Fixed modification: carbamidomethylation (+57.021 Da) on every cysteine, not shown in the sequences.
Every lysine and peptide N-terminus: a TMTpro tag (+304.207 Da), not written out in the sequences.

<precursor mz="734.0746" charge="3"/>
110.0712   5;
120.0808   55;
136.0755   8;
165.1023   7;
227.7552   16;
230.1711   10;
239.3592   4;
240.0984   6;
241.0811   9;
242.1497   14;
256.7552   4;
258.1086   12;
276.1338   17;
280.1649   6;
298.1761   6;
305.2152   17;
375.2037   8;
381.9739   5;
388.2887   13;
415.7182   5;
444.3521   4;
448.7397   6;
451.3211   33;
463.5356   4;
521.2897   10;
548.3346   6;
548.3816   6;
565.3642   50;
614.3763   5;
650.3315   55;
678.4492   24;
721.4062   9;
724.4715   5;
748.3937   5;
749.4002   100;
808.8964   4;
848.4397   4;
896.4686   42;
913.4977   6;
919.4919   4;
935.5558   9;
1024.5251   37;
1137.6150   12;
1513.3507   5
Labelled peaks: 451.3211 is y(1) +K, 565.3642 is y(2) +N, 678.4492 is y(3) +I, 935.5558 is y(5) +EQ, 521.2897 is b(2) +SE, 650.3315 is b(3) +E, 749.4002 is b(4) +V, 896.4686 is b(5) +F, 1024.5251 is b(6) +Q, 1137.6150 is b(7) +L, 548.3346 is y(2)-NH3, 721.4062 is a(4), 240.0984 is int. QE-H2O, 242.1497 is int. QL, 258.1086 is int. QE, 276.1338 is int. FQ, 375.2037 is int. VFQ, 120.0808 is imm. F, 305.2152 is cleaved tag
Possible sequences:
  SEEVFQLQEQINK - 99%
Molecular formula: C85[13C]14H160N20[15N]4O31; Error: -0.6 ppm; Matched intensity: 77%; Cleavages seen: 10 of 12; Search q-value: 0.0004; Source protein: Golgin subfamily B member 1 (GOLGB1, Q14789); Precursor neutral mass: 2199.202 Da; Order not fixed by the main ion series: S1-E2, E9-Q10

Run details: The sample was taken from Homo sapiens. Cell lysis in 8 M urea/EPPS, reduction (TCEP), alkylation (iodoacetamide), chloroform-methanol precipitation, Lys-C/trypsin digestion, TMTpro/TMTproD labelling with bridge channel, pooling, Sep-Pak desalting; Orbitrap Exploris 480 / Eclipse LC-MS/MS. The sample: material: cells. The digest was prepared with trypsin. Fragmentation was done with HCD.